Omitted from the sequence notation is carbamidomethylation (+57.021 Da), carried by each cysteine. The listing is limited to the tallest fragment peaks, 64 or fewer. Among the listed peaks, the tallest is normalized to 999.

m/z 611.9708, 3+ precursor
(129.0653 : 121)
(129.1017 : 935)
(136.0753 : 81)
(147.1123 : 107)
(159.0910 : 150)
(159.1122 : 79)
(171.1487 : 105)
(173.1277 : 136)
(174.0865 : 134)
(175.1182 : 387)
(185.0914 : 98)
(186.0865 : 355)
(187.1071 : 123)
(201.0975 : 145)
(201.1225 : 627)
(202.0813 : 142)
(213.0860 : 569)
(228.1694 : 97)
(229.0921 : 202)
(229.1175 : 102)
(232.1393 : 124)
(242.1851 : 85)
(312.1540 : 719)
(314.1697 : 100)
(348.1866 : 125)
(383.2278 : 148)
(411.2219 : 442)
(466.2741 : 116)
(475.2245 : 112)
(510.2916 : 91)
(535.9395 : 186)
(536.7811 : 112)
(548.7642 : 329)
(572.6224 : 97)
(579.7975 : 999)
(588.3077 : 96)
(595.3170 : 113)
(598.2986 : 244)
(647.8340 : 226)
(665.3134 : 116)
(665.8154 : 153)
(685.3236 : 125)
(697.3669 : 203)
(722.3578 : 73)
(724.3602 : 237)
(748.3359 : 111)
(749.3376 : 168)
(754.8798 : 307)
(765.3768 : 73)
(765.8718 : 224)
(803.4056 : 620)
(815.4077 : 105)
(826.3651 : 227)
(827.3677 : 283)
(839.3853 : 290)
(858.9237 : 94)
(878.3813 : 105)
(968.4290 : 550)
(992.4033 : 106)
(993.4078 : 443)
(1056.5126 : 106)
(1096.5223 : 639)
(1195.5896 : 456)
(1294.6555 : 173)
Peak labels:
Y immonium 136.08
y1 175.12
a2 201.10
b2 229.09
int. PDV 312.15
int. DVV 314.17
int. PDVV 411.22
y3 466.27
int. PDVVV 510.29
y13³⁺ 535.94
y8²⁺ 548.76
y4 595.32
y9²⁺ 598.30
y10²⁺ 647.83
y11²⁺ 697.37
y5 724.36
y12²⁺ 754.88
y13²⁺ 803.41
y6 839.39
y14-NH3²⁺ 858.92
y7 968.43
y8 1096.52
y9 1195.59
y10 1294.66
Possible identities:
* (carb)-GQPDVVVKEDEEYKR	0.99
Mods: carbamylation on the N-terminus
Precursor mass error: +0.1 ppm
Intensity explained: 46%
Backbone bonds with an ion: 12 of 14
Source protein: Acetyl-CoA acetyltransferase, mitochondrial (ACAT1, P24752)
Protein positions: 244-258
Species: Homo sapiens
Measured neutral mass: 1832.891 Da
Residues the ladder does not order: G1-Q2, Y13-K14

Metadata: The sample was obtained from Homo sapiens. Sample details: clinical group: histologically normal; time: fetal; material: heart; extract: basic reversed-phase peptide fractionation; method: basic reversed-phase fractionation, LTQ Orbitrap Elite; fraction: 17. For digestion, trypsin was used. Peptides were fragmented with HCD.